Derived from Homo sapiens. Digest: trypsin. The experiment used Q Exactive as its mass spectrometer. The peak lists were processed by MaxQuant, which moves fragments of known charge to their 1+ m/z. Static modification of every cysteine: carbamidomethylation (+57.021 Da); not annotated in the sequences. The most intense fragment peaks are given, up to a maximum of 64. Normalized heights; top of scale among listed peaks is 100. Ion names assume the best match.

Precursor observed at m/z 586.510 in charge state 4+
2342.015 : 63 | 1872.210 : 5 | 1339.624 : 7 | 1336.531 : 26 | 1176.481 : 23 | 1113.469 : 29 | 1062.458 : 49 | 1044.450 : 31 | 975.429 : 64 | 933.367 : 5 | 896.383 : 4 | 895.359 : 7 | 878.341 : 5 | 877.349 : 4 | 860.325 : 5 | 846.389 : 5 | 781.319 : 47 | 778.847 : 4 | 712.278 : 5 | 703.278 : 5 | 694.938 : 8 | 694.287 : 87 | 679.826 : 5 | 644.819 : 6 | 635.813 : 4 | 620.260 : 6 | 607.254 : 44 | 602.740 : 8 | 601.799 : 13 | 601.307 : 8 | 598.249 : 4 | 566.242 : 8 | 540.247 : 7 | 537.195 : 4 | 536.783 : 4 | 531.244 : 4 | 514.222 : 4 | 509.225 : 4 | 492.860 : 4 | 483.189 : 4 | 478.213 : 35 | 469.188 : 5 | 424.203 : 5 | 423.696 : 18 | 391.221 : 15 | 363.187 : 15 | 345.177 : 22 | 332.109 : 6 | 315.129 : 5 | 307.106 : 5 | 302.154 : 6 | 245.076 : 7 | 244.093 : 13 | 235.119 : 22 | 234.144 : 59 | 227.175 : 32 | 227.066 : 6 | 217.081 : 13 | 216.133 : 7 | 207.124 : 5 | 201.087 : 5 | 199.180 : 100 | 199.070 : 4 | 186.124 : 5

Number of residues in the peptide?
20 residues in total.

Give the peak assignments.
234.14 (y2), 363.19 (y3), 478.21 (y4), 607.25 (y5), 694.29 (y6), 781.32 (y7), 895.36 (y8), 227.18 (b2), 536.78 (b9++), 601.31 (b10++), 644.82 (b11++), 216.13 (y2-H2O), 345.18 (y3-H2O), 877.35 (y8-H2O), 878.34 (y8-NH3), 635.81 (b11-H2O++), 199.18 (a2), 199.07 (int ES-H2O), 207.12 (int PH-CO), 217.08 (int ES), 227.07 (int ED-H2O), 235.12 (int PH), 244.09 (int NE), 245.08 (int ED), 332.11 (int SED), 391.22 (int PHR)

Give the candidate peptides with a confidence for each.
ILPHRPDNEESCNSSEDESK
Confidence in the match: 99%